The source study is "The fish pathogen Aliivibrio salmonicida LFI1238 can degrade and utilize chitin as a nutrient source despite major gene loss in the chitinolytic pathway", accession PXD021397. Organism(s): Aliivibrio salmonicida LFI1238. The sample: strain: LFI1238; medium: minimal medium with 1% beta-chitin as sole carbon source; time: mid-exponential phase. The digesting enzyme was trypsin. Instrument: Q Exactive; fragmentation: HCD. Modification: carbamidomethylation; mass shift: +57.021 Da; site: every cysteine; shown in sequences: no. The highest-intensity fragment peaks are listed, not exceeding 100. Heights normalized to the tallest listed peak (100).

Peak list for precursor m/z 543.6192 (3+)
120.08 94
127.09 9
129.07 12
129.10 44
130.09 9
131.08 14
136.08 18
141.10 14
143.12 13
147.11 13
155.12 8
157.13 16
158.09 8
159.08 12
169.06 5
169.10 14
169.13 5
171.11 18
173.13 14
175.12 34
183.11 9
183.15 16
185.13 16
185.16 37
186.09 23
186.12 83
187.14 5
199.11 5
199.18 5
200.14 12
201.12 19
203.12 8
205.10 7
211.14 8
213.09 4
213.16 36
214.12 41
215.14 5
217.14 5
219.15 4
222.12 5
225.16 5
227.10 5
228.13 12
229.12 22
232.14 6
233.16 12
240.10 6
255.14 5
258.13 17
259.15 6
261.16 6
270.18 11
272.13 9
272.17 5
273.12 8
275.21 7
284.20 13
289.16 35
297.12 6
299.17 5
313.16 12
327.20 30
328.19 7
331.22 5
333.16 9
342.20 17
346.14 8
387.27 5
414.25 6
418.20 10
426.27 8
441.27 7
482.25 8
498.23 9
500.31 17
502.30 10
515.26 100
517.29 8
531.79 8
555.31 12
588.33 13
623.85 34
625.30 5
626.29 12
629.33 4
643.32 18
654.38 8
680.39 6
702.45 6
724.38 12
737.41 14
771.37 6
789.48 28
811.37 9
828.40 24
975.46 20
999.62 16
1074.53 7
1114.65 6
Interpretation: NVLVEVFGQQPENR 0.99
PTMs: none | Theoretical neutral mass: 1627.8318 Da | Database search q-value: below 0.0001 | From protein: Flagellar protein FliL (VSAL_I2897, B6ENU4) | Taxon: Aliivibrio salmonicida | Neutral mass: 1627.836 Da | Order not shown by the fragments: N1-V2
Interpreted peaks:
- y4, 515.26
- imm. F, 120.08
- a2, 186.12
- b2, 214.12
- internal VL-CO, 185.16
- internal VL, 213.16
- y2, 289.16
- y1, 175.12
- b3, 327.20
- y7, 828.40
- internal GQ, 186.09
- internal VE, 229.12
- y8, 975.46
- internal VE-CO, 201.12
- y5, 643.32
- internal LVE, 342.20
- y4(2+), 258.13
- b5, 555.31
- y5-H2O(2+), 313.16
- y5-NH3, 626.29
- y3, 418.20
- internal FGQ, 333.16
- y4-NH3, 498.23
- y7-NH3, 811.37
- y2-NH3, 272.13
- y1-NH3, 158.09
- b4, 426.27
- b6, 654.38
- internal FG, 205.10
- internal VLVE, 441.27
- internal VEV, 328.19
- y9, 1074.53
- y6, 771.37
- internal PE, 227.10
- y5-H2O, 625.30
- internal PE-CO, 199.11
Probably mixed in: LGIVMDPISSINIKK, charge 3, m/z 543.32; its peaks: y1 147.11, b2 171.11, y2 275.21, b3 284.20, b6 629.33, y6 702.45, y7 789.48, y9 999.62, y10 1114.65